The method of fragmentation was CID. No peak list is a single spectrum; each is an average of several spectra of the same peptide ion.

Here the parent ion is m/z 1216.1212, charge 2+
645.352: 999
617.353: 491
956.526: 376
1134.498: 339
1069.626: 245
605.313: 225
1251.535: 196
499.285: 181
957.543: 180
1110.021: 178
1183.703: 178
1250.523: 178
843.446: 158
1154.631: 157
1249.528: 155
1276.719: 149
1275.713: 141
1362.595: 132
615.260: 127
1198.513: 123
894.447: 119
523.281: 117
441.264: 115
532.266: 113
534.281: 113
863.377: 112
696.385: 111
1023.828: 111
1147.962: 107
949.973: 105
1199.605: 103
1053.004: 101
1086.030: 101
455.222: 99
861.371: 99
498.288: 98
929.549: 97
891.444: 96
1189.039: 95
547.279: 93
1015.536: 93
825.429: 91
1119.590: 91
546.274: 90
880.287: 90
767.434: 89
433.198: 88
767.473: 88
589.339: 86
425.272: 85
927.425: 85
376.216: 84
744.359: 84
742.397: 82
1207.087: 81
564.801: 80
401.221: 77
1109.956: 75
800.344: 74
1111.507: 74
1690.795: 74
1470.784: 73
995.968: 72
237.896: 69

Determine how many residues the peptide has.
Peptide length = 26 residues.

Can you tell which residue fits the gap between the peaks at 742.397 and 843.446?
The two peaks differ by 101.049; this matches threonine (T), residue mass 101.048.

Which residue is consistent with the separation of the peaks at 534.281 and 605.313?
The gap comes to 71.032. The residue that fits is alanine (A), residue mass 71.037.

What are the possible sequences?
IVDLGFPTILLDGGGDGDAASAAASK
Confidence: 99%

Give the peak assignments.
- 376.22: y4
- 425.27: int. PTIL
- 433.20: int. DLGF
- 441.26: b4
- 498.29: b5
- 534.28: y6
- 605.31: y7
- 617.35: a6
- 645.35: b6
- 742.40: b7
- 825.43: b8-H2O
- 843.45: b8
- 956.53: b9
- 957.54: b9 iso1
- 995.97: y22++
- 1069.63: b10
- 1110.02: y24++
- 1134.50: y14
- 1207.09: prec-H2O++
- 1249.53: y15
- 1250.52: y15 iso1
- 1251.54: y15 iso2
- 1362.60: y16

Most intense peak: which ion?
m/z 645.352: b6, the first 6 residues (IVDLGF), charge 1+.